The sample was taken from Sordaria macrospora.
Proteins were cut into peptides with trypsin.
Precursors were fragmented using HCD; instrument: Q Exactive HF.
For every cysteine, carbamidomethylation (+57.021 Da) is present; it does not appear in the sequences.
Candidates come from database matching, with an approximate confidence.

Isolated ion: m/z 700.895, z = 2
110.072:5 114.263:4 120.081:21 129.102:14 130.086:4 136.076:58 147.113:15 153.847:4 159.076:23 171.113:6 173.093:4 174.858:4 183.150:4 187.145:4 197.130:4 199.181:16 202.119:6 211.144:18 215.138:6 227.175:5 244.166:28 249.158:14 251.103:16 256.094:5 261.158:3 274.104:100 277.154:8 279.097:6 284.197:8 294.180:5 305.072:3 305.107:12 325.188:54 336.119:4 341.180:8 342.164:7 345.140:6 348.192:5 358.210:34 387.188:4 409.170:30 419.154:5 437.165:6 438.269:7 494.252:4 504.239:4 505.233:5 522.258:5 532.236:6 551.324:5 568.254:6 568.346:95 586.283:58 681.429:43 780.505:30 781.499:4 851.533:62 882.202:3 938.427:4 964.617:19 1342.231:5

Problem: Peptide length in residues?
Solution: The peptide has 13 residues.

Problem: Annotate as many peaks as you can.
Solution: y1 (147.113) | y2 (244.166) | y3 (358.210) | y5 (568.346) | y6 (681.429) | y7 (780.505) | y8 (851.533) | y9 (964.617) | b2 (159.076) | b3 (274.104) | b4 (437.165) | y1-18 (129.102) | y1-17 (130.086) | y3-17 (341.180) | y5-17 (551.324) | b3-18 (256.094) | b4-18 (419.154) | b5-18 (532.236) | a4 (409.170) | internal AV (171.113) | internal LP-28 (183.150) | internal LP (211.144) | internal YL-28 (249.158) | internal DY-28 (251.103) | internal YL (277.154) | internal DY (279.097) | internal LAV (284.197) | internal PIN (325.188) | internal GDY (336.119) | internal YLA (348.192) | internal LPIN (438.269) | immonium Y (136.076)

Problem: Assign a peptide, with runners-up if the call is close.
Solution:
1. TGDYLAVLPINPK (confidence 99%)

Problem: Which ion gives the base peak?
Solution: m/z 274.104 = b3; the first 3 residues (TGD), charge 1+.

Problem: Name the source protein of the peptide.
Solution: Bifunctional cytochrome P450/NADPH--P450 reductase (SMACR_07143, A0A8S8ZDS1), residues 722 to 734.